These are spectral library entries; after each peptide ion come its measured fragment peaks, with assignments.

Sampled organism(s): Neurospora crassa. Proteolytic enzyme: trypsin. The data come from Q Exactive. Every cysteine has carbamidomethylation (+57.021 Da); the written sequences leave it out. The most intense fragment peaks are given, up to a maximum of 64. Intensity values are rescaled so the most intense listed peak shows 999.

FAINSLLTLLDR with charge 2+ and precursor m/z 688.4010
103.055/24,
112.087/24 <imm R-NH3>,
120.081/999 <imm F>,
136.076/43,
143.118/24,
155.081/24,
157.134/91 <int AI-CO>,
158.093/62 <y1-NH3>,
173.092/59,
173.129/37 <int SL-CO>,
175.119/710 <y1>,
183.113/63 <int SL-H2O>,
184.073/81 <int NS-H2O>,
185.129/59 <int AI>,
185.165/186,
191.118/659 <a2>,
200.140/45 <int IN-CO>,
201.124/60 <int SL>,
202.082/90 <int NS>,
211.108/44,
213.161/125,
215.140/58 <int LT>,
219.113/850 <b2>,
226.119/63,
228.135/161 <int IN>,
259.181/43,
273.119/72 <y2-NH3>,
287.176/135,
290.146/77 <y2>,
297.156/128 <int INS-H2O>,
310.213/47 <int LLT-H2O>,
315.168/173 <int INS>,
328.225/39 <int LLT>,
332.197/66 <b3>,
368.192/42,
383.231/74,
386.204/121 <y3-NH3>,
400.260/24,
401.220/94,
403.230/157 <y3>,
420.188/45,
428.250/38 <int INSL>,
498.234/52,
499.289/42 <y4-NH3>,
510.327/25,
516.315/210 <y4>,
539.305/41,
617.364/593 <y5>,
653.345/50,
712.435/55 <y6-H2O>,
713.418/43 <y6-NH3>,
730.447/733 <y6>,
823.449/84,
843.532/381 <y7>,
930.563/466 <y8>,
938.487/110,
1026.604/84 <y9-H2O>,
1027.580/157 <y9-NH3>,
1044.606/871 <y9>,
1051.548/57,
1055.579/35,
1140.648/49,
1157.692/221 <y10>,
1228.705/39
Conf.: very strong, 99%